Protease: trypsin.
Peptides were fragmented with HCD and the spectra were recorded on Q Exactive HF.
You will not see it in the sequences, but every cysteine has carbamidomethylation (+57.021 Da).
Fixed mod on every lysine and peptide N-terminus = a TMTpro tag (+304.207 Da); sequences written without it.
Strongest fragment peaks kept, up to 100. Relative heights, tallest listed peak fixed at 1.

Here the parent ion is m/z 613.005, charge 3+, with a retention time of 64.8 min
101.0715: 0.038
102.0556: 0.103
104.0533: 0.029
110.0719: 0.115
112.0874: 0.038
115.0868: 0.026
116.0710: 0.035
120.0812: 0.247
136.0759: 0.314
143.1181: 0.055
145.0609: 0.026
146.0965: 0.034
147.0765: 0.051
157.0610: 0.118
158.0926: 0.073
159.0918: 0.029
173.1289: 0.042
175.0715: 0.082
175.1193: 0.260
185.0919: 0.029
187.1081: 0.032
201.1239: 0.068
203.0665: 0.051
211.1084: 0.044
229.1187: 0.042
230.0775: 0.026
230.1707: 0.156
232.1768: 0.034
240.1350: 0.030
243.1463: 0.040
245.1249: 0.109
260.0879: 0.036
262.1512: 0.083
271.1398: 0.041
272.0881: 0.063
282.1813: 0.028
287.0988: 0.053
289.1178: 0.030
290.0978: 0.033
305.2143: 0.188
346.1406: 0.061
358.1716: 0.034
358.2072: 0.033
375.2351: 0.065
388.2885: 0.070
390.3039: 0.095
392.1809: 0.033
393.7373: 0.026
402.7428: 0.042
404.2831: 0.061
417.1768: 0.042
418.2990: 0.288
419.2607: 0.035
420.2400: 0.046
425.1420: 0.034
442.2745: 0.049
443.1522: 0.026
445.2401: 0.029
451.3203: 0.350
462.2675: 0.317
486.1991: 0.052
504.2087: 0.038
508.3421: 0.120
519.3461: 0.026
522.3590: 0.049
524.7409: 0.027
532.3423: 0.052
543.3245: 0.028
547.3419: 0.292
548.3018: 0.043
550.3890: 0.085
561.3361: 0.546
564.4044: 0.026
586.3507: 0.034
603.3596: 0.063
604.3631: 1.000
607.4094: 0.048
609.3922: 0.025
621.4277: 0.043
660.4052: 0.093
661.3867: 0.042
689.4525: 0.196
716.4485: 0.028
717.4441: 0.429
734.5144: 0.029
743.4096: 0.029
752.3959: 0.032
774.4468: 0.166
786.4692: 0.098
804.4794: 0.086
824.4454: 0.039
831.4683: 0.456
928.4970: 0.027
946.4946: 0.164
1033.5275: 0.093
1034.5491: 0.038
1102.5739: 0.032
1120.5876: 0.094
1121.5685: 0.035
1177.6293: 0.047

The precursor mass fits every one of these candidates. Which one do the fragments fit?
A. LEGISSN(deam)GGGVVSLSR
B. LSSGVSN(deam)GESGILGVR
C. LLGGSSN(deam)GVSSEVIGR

It is A, LEGISSN(deam)GGGVVSLSR.

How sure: very strong, 99%
Annotated peaks:
mz,ion
175.12,y1
262.15,y2
375.24,y3
462.27,y4
561.34,y5
660.41,y6
774.45,y8
831.47,y9
946.49,y10
1033.53,y11
418.30,b1
547.34,b2
604.36,b3
717.44,b4
804.48,b5
1120.59,b9
158.09,y1-NH3
245.12,y2-NH3
358.21,y3-NH3
445.24,y4-NH3
543.32,y5-H2O
586.35,b3-H2O
786.47,b5-H2O
1102.57,b9-H2O
390.30,a1
519.35,a2
689.45,a4
147.08,internal-SS-CO
157.06,internal-SS-H2O
173.13,internal-IS-CO
175.07,internal-SS
187.11,internal-VS
201.12,internal-IS
203.07,internal-SN(deam)
230.08,internal-N(deam)GG
260.09,internal-SN(deam)G
271.14,internal-GGGV
272.09,internal-SSN(deam)-H2O
287.10,internal-N(deam)GGG
290.10,internal-SSN(deam)
102.06,imm(E)
112.09,imm(R-NH3)
305.21,whole tag